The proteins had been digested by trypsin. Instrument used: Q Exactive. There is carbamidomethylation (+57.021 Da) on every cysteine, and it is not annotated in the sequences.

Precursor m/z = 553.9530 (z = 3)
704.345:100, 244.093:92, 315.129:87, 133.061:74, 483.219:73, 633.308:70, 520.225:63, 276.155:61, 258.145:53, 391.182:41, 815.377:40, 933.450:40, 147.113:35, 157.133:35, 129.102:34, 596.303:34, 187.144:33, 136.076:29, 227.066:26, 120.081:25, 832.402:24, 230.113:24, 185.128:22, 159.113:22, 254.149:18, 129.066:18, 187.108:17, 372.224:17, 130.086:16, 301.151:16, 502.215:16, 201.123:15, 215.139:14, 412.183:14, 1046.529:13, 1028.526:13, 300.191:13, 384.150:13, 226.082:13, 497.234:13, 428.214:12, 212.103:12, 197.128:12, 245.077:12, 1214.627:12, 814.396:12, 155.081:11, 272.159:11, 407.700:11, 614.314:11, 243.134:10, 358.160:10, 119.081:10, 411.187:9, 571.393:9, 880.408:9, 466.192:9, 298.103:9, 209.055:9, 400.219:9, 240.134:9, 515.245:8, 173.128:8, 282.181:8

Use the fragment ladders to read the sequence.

Precursor m/z 553.9530 at 3+ works out to 1658.837 Da neutral mass.

y fragments, read from the C-terminus, starting with one water and one proton (19.018):
y1 147.113: +128.095 = K
y2 276.155: +129.042 = E
y3 391.182: +115.027 = D
y4 520.225: +129.043 = E
y5 633.308: +113.083 = L/I
y6 704.345: +71.037 = A
y7 832.402: +128.057 = Q
y8 933.450: +101.048 = T
y9 1046.529: +113.079 = L/I
Last y -> MH+ (whole peptide): 613.32 = a gap, left open

In the b series, reading runs from the N-terminus and begins at a proton (1.007):
b2 244.093: +243.086 = tentatively D + Q, or E + N, or G + W, order unknown
b3 315.129: +71.036 = A
b4 428.214: +113.085 = L/I
b5 515.245: +87.031 = S
b6 614.314: +99.069 = V

The steps fix (243.086 Da)ALSVLTQALEDEK, where a mass stands for residues that they leave open. Mass does not tell L from I, so L stands for either.

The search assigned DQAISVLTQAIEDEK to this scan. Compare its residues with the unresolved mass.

The gap of 243.086 is DQ, calculated 243.086.
The whole peptide comes to 1658.836 Da, against 1658.837 measured.

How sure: high
Identified fragments:
129.102 y1-H2O
130.086 y1-NH3
147.113 y1
157.133 int AI-CO
159.113 int SV-CO
173.128 int IS-CO
185.128 int AI
187.108 int SV
187.144 int LT-CO
197.128 int LT-H2O
201.123 int IS
212.103 int TQ-H2O
215.139 int LT
226.082 b2-H2O
227.066 b2-NH3
230.113 int TQ
243.134 int IE
244.093 b2
245.077 int ED
254.149 int AIS-H2O
258.145 y2-H2O
272.159 int AIS
276.155 y2
282.181 int ISV-H2O
298.103 b3-NH3
300.191 int ISV
301.151 int TQA
315.129 b3
358.160 int IED
391.182 y3
400.219 a4
407.700 y7-H2O²⁺
411.187 b4-NH3
428.214 b4
497.234 b5-H2O
502.215 y4-H2O
515.245 b5
520.225 y4
596.303 b6-H2O
614.314 b6
633.308 y5
704.345 y6
814.396 y7-H2O
815.377 y7-NH3
832.402 y7
933.450 y8
1028.526 y9-H2O
1046.529 y9
1214.627 y11-H2O